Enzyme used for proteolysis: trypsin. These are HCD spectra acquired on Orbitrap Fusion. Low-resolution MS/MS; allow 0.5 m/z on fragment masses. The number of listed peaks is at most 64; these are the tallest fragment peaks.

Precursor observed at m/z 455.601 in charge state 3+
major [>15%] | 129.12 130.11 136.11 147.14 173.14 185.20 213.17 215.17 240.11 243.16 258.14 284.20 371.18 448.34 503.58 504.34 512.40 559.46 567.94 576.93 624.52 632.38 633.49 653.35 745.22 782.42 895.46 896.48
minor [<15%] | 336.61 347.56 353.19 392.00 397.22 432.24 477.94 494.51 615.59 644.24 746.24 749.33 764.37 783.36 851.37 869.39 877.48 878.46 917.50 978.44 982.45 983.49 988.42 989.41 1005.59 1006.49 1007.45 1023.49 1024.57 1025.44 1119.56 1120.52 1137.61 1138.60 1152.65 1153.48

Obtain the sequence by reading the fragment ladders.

Charge 3+ and m/z 455.601 put the neutral mass of the precursor at 1363.781 Da.

y series (read from the C-terminus; start 19.018, water plus a proton):
y1 147.14: +128.12 = K/Q
y2 284.20: +137.06 = H
y3 397.22: +113.02 = L/I
y5 653.35: +256.13 = a gap consistent with K/Q + K/Q
y6 782.42: +129.07 = E
y7 895.46: +113.04 = L/I
y8 1023.49: +128.03 = K/Q
y9 1152.65: +129.16 = E
Delta (MH+ - last y): 212.14 = a gap (could be D + P, or L/I + V, in either order)

Result: [212.14]E(K/Q)LE[256.13]LH(K/Q), incomplete where a mass is shown. L = Leu or Ile.

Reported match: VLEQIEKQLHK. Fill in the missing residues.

212.14 Da is VL, whose residues add up to 212.152.
256.13 Da is KQ, whose residues add up to 256.154.
Calculated mass 1363.782 Da; observed 1363.781 Da.

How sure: 99%
Peak labels: 129.12 y1-H2O, 147.14 y1, 185.20 a2, 213.17 b2, 284.20 y2, 392.00 y6(2+), 397.22 y3, 448.34 y7(2+), 512.40 y8(2+), 567.94 y9-H2O(2+), 576.93 y9(2+), 624.52 y10-H2O(2+), 633.49 y10(2+), 653.35 y5, 782.42 y6, 783.36 y6 13C, 877.48 y7-H2O, 895.46 y7, 896.48 y7 13C, 1005.59 y8-H2O, 1023.49 y8, 1152.65 y9, 1153.48 y9 13C